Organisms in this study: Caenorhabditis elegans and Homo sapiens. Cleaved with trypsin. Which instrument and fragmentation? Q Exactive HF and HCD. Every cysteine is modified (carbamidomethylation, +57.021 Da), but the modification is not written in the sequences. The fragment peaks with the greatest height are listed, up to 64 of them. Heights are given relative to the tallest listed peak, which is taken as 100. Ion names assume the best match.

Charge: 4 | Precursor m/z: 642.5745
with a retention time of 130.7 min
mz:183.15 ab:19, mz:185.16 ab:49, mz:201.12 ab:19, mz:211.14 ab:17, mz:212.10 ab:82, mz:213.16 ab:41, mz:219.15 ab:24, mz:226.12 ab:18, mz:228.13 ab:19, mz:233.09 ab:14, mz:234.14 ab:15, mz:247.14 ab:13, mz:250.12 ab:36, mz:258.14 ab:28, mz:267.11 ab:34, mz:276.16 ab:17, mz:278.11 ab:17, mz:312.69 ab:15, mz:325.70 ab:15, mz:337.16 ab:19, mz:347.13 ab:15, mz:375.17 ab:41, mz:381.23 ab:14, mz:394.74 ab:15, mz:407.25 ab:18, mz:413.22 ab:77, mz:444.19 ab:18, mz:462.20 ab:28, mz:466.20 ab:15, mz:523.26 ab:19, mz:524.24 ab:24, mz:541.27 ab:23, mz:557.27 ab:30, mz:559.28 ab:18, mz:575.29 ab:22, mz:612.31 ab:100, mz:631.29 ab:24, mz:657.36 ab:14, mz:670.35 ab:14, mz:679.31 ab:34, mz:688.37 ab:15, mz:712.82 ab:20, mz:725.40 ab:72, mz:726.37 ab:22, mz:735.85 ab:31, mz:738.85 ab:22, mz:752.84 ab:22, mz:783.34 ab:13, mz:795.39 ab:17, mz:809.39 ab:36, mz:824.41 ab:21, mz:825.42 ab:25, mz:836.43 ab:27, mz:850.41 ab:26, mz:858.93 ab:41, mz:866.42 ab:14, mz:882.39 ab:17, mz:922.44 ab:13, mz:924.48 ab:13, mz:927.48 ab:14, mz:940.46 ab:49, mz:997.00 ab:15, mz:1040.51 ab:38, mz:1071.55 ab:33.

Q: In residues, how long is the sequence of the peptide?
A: Its length is 21 residues.

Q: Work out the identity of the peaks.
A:
mz,ion
276.16,y2+
413.22,y3+
541.27,y4+
612.31,y5+
725.40,y6+
858.93,y14++
940.46,y15++
997.00,y16++
1040.51,y17++
211.14,b2+
575.29,b5+
688.37,b6+
735.85,b12++
809.39,b13++
258.14,y2-H2O+
523.26,y4-H2O+
524.24,y4-NH3+
836.43,y7-NH3+
850.41,y14-NH3++
557.27,b5-H2O+
670.35,b6-H2O+
183.15,a2+
201.12,int. SI
212.10,int. PN
226.12,int. PQ
250.12,int. NY-CO
267.11,int. HE
278.11,int. NY
337.16,int. AQH
375.17,int. PNY
462.20,int. PNYS
466.20,int. AQHE

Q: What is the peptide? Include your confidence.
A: IPNYSIYSNFRDFPQLAQHEK
Reliability: 99%
Other contenders: n/a

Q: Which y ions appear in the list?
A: y2, y3, y4, y5, y6, y14, y15, y16 and y17.